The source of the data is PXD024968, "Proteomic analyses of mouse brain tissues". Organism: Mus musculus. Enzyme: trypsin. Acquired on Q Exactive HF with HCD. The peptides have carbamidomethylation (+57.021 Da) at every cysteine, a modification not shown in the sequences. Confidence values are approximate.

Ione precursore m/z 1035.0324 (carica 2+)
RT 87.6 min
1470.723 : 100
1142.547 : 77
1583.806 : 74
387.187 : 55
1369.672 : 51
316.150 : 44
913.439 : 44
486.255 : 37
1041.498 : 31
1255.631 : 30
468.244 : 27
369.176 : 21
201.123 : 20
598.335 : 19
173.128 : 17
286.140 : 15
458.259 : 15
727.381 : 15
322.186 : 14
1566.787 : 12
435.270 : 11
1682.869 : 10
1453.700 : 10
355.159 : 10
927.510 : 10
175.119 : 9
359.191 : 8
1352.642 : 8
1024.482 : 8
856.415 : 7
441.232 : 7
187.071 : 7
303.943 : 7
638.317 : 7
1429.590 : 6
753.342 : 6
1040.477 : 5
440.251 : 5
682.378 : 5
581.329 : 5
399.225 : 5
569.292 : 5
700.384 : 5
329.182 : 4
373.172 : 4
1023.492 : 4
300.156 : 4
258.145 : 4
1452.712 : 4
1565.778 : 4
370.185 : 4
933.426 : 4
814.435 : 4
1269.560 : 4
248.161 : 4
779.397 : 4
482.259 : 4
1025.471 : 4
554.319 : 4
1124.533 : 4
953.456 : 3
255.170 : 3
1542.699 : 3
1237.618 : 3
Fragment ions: 175.119 [y1]; 322.186 [y2]; 435.270 [y3]; 598.335 [y4]; 727.381 [y5]; 856.415 [y6]; 913.439 [y7]; 1041.498 [y8]; 1142.547 [y9]; 1255.631 [y10]; 1369.672 [y11]; 1470.723 [y12]; 1583.806 [y13]; 1682.869 [y14]; 201.123 [b2]; 316.150 [b3]; 387.187 [b4]; 486.255 [b5]; 700.384 [b7]; 814.435 [b8]; 927.510 [b9]; 1023.492 [y8-H2O]; 1024.482 [y8-NH3]; 1124.533 [y9-H2O]; 1237.618 [y10-H2O]; 1352.642 [y11-NH3]; 1452.712 [y12-H2O]; 1565.778 [y13-H2O]; 1566.787 [y13-NH3]; 369.176 [b4-H2O]; 468.244 [b5-H2O]; 581.329 [b6-H2O]; 682.378 [b7-H2O]; 1453.700 [b14-H2O]; 173.128 [a2]; 359.191 [a4]; 458.259 [a5]; 187.071 [internal DA]; 286.140 [internal DAV]; 300.156 [internal LDA]; 329.182 [internal ITN]; 399.225 [internal LDAV]
Top hit: SLDAVITNLTQGEEYLFR
Match confidence: confident, 99%
Modifications: none
Explained intensity: 89%
Observed mass: 2068.050 Da
Residues whose order the peaks leave open: S1-L2
Probably co-isolated: AGQYDGLVELATICALCNDSSLDFNETK, charge 3, m/z 1035.47; its peaks: 248.161 [y2]; 638.317 [y5]; 753.342 [y6]; 933.426 [b9]; 953.456 [y8]; 1269.560 [y11]; 1429.590 [y12]